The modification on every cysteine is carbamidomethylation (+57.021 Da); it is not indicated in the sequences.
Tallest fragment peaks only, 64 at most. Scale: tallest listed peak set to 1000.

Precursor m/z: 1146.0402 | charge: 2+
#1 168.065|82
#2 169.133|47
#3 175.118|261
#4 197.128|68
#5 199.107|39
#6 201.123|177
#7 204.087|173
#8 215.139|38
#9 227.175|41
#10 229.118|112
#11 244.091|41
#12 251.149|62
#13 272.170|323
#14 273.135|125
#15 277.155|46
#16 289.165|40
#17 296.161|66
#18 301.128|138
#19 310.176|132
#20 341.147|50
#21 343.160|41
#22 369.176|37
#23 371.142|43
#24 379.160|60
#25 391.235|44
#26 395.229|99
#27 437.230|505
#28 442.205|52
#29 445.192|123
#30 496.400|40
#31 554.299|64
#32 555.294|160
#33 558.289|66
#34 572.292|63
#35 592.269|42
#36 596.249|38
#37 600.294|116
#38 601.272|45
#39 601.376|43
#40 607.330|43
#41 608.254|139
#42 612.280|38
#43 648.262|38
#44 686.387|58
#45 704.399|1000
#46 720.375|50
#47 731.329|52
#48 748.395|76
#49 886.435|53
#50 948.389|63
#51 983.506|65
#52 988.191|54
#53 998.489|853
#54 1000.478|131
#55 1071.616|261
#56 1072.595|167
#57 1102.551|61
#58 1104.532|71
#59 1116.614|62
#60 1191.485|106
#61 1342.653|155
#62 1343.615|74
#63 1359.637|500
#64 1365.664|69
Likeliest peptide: WLHYMTDENPVSNPPTVYK (highly likely, 90%)
Modifications: none
Formula: C105H151N25O31S
Calculated mass: 2290.0729 Da
Precursor mass error: -3.1 ppm
Share of listed intensity explained: 27%
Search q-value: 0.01
Observed mass: 2290.066 Da
Order not fixed by the main ion series: W1-H3, T6-N13, P14-V17, Y18-K19
What each peak is: [(296.161, "internal PPT"), (310.176, "y2+"), (341.147, "internal ENP"), (391.235, "y3-H2O+"), (395.229, "internal PPTV"), (437.230, "b3+"), (558.289, "internal PPTVY"), (600.294, "b4+"), (686.387, "y6-H2O+"), (704.399, "y6+"), (731.329, "b5+")]

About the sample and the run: The origin of the sample is Schistosoma mansoni. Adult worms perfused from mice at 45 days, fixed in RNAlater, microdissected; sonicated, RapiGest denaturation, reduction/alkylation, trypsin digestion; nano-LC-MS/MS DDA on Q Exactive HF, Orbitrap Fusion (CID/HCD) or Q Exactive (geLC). Experimental condition: material: male head; time: adult, 45 days after mouse infection; sex: male. Proteolysis: trypsin.